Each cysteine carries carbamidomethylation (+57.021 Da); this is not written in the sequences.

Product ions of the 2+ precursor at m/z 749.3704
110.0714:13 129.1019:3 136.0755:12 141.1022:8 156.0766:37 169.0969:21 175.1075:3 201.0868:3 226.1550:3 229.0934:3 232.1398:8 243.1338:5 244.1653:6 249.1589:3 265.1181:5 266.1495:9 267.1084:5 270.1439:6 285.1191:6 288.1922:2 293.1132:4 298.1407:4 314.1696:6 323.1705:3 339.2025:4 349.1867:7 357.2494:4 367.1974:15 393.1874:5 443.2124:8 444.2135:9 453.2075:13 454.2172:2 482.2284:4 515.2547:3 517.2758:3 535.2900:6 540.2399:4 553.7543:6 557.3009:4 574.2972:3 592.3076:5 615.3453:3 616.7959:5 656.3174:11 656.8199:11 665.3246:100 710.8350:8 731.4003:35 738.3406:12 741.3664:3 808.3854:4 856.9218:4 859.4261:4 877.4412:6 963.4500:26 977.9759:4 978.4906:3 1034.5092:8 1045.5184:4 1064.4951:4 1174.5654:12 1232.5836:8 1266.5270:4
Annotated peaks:
m/z 156.0766: y1
m/z 285.1191: y2
m/z 453.2075: y4
m/z 540.2399: y5
m/z 738.3406: y7
m/z 963.4500: y10
m/z 482.2284: y10^2+
m/z 1064.4951: y11
m/z 1232.5836: y13
m/z 616.7959: y13^2+
m/z 665.3246: y14^2+
m/z 169.0969: b2
m/z 266.1495: b3
m/z 535.2900: b6
m/z 1045.5184: b12
m/z 267.1084: y2-H2O
m/z 656.3174: y14-H2O^2+
m/z 517.2758: b6-H2O
m/z 141.1022: a2
m/z 201.0868: internal AE
m/z 270.1439: internal PAT
m/z 298.1407: internal PAE
m/z 323.1705: internal PGAP
m/z 367.1974: internal PPAT
m/z 110.0714: imm(H)
m/z 656.8199: y14-H2O^2+ M+1
Possible sequences: {"PAPPATPGAPTSPAEH": 0.95}
Mods: none
Theoretical neutral mass: 1496.7260 Da
Bond coverage: 9 of 15
Precursor neutral mass: 1496.726 Da
Residues the ladder does not order: P1-A2, P4-A5, P7-A9, P10-T11, P13-A14

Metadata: Sample species: Homo sapiens. The sample: method: Q Exactive, LC-MS/MS. Fragmented using HCD.